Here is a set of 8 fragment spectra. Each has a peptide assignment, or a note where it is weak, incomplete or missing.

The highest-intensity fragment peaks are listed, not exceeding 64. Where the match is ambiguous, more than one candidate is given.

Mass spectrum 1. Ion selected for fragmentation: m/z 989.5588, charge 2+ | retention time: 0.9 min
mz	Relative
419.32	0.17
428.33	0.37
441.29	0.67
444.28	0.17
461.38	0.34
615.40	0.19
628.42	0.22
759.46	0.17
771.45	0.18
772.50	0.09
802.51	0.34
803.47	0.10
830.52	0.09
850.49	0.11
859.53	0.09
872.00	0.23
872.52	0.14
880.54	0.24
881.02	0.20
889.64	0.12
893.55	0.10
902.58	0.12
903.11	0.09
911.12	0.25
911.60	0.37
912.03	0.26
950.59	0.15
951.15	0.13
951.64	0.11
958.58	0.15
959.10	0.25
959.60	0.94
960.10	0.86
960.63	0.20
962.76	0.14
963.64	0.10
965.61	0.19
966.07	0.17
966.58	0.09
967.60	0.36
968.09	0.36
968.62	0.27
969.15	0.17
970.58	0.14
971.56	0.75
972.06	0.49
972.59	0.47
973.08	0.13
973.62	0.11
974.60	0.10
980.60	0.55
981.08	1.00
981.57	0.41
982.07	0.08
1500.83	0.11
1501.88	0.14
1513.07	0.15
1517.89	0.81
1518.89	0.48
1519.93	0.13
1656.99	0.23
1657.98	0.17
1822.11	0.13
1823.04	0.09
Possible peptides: {"[iTRAQ8plex]-RPK[iTRAQ8plex]PGGWNTGGSR": "60%", "other": "40%"}
Interpreted peaks:
* 461.38 = b1
* 759.46 = y12^2+ or y7-H2O
* 830.52 = b10^2+
* 902.58 = b12^2+
* 962.76 = a3
* 980.60 = prec-H2O^2+
* 1500.83 = y12-NH3
* 1501.88 = b8
* 1517.89 = y12
* 1518.89 = y12 isotope

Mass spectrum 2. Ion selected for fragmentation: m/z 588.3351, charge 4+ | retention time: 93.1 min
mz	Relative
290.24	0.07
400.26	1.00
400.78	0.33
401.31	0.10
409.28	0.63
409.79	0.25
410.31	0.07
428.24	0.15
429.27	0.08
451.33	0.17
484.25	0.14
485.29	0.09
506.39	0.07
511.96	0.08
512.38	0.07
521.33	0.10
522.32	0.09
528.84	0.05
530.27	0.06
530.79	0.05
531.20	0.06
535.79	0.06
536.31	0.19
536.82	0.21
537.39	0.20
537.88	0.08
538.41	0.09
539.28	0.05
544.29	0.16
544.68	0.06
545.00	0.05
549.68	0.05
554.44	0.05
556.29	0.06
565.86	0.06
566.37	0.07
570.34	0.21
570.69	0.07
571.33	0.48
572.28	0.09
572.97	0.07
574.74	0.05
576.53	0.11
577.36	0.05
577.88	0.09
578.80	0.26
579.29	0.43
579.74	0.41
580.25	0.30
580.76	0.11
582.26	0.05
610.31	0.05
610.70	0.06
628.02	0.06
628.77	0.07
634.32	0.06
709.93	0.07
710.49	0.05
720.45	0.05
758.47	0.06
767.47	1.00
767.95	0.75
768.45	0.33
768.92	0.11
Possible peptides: {"SVHSLISDFK[iTRAQ8plex]DPPTAK[iTRAQ8plex]": "30%", "other": "70%"}
Interpreted peaks:
* 409.28 = y5^2+
* 451.33 = y1
* 709.93 = b10^2+
* 720.45 = y4
* 767.47 = b11^2+

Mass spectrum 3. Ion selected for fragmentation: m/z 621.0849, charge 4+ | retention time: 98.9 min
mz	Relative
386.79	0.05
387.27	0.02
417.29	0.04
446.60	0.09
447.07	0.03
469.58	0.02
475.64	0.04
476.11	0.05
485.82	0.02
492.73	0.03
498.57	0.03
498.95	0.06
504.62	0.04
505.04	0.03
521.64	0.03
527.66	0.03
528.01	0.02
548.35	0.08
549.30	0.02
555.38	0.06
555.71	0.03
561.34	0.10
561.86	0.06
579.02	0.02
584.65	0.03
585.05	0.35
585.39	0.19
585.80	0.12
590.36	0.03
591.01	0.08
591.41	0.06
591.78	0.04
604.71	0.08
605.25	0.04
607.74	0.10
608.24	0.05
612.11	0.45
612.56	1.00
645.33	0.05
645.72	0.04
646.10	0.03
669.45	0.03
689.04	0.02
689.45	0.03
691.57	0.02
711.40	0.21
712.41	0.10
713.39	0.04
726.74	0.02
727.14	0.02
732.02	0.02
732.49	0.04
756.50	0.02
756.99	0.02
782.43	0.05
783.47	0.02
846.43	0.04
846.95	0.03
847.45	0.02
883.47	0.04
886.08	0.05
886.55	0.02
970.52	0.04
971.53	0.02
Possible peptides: {"[iTRAQ8plex]-ATLTVN[Deamidated]K[iTRAQ8plex]SSSTAYMELR": "85%", "other": "15%"}
Mods: an iTRAQ 8-plex tag on the N-terminus, deamidation on N6 and an iTRAQ 8-plex tag on K7 | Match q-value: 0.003 | Stretches of unproven order: A1-L3, V5-S9, E15-R17
Interpreted peaks:
* 417.29 = y3
* 548.35 = y4
* 549.30 = y4 isotope
* 590.36 = b3
* 691.57 = b4
* 711.40 = y5
* 712.41 = y5 isotope
* 782.43 = y6
* 783.47 = y6 isotope
* 883.47 = y7
* 970.52 = y8
* 971.53 = y8 isotope

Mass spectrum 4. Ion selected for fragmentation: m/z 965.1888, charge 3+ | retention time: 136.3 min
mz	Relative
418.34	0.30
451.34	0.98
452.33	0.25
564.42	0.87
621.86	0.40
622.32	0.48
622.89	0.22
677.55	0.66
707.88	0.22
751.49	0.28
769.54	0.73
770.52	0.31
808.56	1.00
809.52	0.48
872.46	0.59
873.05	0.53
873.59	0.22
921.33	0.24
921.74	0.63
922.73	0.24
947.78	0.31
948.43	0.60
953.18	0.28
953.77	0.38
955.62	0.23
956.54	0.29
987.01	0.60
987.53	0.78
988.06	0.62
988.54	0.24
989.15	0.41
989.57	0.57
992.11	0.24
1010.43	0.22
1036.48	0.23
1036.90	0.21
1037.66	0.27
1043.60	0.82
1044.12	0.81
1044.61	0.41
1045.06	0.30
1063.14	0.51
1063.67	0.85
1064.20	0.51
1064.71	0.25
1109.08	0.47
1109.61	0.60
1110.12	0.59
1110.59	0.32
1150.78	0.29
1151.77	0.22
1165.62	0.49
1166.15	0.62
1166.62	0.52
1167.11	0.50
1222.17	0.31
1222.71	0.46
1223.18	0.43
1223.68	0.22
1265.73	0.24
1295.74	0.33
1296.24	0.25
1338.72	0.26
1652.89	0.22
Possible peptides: {"[iTRAQ8plex]-IITHPNFN[Deamidated]GN[Deamidated]TLDNDIMLIK[iTRAQ8plex]": "55%", "[iTRAQ8plex]-IITHPN[Deamidated]FN[Deamidated]GNTLDNDIMLIK[iTRAQ8plex]": "35%", "[iTRAQ8plex]-IITHPN[Deamidated]FNGN[Deamidated]TLDNDIMLIK[iTRAQ8plex]": "5%"}
Too few site-determining ions to place the modification firmly.
Interpreted peaks (top candidate):
* 418.34 = b1
* 451.34 = y1
* 452.33 = y1 isotope
* 564.42 = y2
* 621.86 = b8^2+
* 677.55 = y3
* 707.88 = b10^2+
* 751.49 = b4-H2O
* 769.54 = b4
* 770.52 = b4 isotope
* 808.56 = y4
* 809.52 = y4 isotope
* 872.46 = b13^2+
* 921.74 = y5
* 922.73 = y5 isotope
* 987.01 = b15^2+
* 1043.60 = b16^2+
* 1063.14 = y16^2+
* 1109.08 = b17^2+
* 1150.78 = y7
* 1151.77 = y7 isotope
* 1165.62 = b18^2+
* 1222.17 = b19^2+
* 1265.73 = y8

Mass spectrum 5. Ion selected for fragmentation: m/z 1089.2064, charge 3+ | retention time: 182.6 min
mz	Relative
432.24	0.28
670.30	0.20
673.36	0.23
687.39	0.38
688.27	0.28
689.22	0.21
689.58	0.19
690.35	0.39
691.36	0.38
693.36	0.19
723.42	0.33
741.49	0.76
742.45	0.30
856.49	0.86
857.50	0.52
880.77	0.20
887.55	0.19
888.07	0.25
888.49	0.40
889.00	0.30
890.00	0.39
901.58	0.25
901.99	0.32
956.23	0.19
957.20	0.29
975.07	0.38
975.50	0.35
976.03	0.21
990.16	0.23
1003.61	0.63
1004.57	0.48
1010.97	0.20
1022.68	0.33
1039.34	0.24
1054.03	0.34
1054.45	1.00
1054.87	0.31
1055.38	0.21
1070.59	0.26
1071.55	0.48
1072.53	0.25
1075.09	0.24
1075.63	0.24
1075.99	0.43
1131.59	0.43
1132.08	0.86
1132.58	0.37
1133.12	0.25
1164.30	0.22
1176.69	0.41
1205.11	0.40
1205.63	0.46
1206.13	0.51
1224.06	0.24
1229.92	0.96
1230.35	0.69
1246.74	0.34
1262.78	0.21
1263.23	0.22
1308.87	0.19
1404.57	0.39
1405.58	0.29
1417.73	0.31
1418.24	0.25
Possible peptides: {"[iTRAQ8plex]-TVGM[Oxidation]VAGDEETYEVFAELFDPVIQER selected as M+1": "50%", "other": "50%"}
Interpreted peaks:
* 432.24 = y3
* 741.49 = y6
* 742.45 = y6 isotope
* 856.49 = y7
* 857.50 = y7 isotope
* 901.58 = b14^2+
* 975.07 = b15^2+
* 1003.61 = y8
* 1004.57 = y8 isotope
* 1010.97 = b16^2+
* 1075.09 = b17^2+
* 1131.59 = b18^2+
* 1205.11 = b19^2+
* 1262.78 = b20^2+

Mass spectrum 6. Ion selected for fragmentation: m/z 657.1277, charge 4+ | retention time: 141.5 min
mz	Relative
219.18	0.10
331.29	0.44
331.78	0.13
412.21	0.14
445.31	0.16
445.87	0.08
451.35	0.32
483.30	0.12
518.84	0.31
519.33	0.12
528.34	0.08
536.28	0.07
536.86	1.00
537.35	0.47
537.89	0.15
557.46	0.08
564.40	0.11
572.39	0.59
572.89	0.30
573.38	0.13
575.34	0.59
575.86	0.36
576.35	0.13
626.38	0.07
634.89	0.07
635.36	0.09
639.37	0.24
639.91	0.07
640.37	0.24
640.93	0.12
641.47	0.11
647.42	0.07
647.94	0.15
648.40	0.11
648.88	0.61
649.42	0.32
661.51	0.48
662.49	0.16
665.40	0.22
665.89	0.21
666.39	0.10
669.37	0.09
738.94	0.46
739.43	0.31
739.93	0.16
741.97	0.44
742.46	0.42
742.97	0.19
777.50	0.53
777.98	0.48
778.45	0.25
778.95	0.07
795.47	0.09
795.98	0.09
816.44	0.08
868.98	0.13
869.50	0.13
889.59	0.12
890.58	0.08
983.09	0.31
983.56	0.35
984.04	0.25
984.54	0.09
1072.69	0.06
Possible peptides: {"K[iTRAQ8plex]EDLVFIFWAPENAPLK[iTRAQ8plex]": "98%"}
Mods: an iTRAQ 8-plex tag on K1 and an iTRAQ 8-plex tag on K17 | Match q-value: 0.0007 | Stretches of unproven order: K1-V5, P11-A14
Interpreted peaks:
* 331.29 = y3^2+
* 445.31 = b5^2+
* 451.35 = y1
* 518.84 = b6^2+
* 536.86 = y7^2+
* 564.40 = y2
* 572.39 = y8^2+
* 575.34 = b7^2+
* 639.91 = b8-H2O^2+
* 648.88 = b8^2+
* 661.51 = y3
* 662.49 = y3 isotope
* 665.40 = y9^2+
* 738.94 = y10^2+
* 741.97 = b9^2+
* 777.50 = b10^2+
* 795.47 = y11^2+
* 868.98 = y12^2+
* 889.59 = b5
* 983.09 = b14^2+
* 1072.69 = y7

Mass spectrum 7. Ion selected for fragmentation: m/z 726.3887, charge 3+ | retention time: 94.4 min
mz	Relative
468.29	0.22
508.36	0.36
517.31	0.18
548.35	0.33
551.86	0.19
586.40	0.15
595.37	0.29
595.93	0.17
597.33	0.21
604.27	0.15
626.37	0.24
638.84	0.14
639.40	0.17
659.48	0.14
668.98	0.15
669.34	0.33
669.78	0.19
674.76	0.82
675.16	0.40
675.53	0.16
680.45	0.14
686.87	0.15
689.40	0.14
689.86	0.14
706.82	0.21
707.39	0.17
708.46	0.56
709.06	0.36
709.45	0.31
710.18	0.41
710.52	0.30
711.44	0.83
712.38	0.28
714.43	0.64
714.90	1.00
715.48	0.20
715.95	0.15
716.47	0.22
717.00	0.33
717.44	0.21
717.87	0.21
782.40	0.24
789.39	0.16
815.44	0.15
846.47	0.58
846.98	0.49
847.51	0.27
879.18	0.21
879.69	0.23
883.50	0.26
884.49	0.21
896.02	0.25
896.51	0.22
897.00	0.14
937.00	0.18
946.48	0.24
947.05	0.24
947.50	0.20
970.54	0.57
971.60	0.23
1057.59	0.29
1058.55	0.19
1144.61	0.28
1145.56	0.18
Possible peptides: {"ATLTVDK[iTRAQ8plex]SSSATYMELR": "98%"}
Mods: an iTRAQ 8-plex tag on K7 | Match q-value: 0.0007 | Stretches of unproven order: A1-T2, D6-K7, A11-T12, M14-R17
Interpreted peaks:
* 548.35 = y4
* 669.34 = y15^3+
* 711.44 = y5
* 712.38 = y5 isotope
* 815.44 = b13^2+
* 846.47 = y12^2+
* 883.50 = y7
* 896.02 = y13^2+
* 946.48 = y14^2+
* 970.54 = y8
* 971.60 = y8 isotope
* 1057.59 = y9
* 1058.55 = y9 isotope
* 1144.61 = y10
* 1145.56 = y10 isotope

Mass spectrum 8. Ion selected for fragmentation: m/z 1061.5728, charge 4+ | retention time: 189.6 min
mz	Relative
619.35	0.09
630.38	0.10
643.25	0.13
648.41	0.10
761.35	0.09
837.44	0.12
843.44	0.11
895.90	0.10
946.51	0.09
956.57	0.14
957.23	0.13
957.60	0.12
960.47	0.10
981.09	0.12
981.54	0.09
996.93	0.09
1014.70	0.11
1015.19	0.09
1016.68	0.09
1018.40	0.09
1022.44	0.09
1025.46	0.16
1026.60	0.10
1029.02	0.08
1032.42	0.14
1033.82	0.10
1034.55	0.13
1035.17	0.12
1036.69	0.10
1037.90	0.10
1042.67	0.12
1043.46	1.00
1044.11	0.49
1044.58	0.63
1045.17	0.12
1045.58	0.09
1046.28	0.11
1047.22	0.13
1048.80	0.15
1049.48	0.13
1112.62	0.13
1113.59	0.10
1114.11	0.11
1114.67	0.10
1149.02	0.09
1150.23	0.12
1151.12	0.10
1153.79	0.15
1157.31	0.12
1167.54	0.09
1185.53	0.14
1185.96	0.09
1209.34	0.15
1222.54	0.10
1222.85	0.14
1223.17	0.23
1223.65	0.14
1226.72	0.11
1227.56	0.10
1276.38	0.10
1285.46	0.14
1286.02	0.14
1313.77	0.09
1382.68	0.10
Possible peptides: no confident match

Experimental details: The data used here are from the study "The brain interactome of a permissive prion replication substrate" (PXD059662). Sample origin: Mus musculus. Conditions of this sample: material: brain; treatment: in vivo formaldehyde crosslinking (transcardiac perfusion); extract: anti-PrP immunoprecipitation eluate (HuM-D18 Fab), tryptic peptides. Digestion: trypsin. MS2 spectra: CID, acquired on Orbitrap Fusion. Fragments were measured at unit resolution, so match them within 0.5 m/z.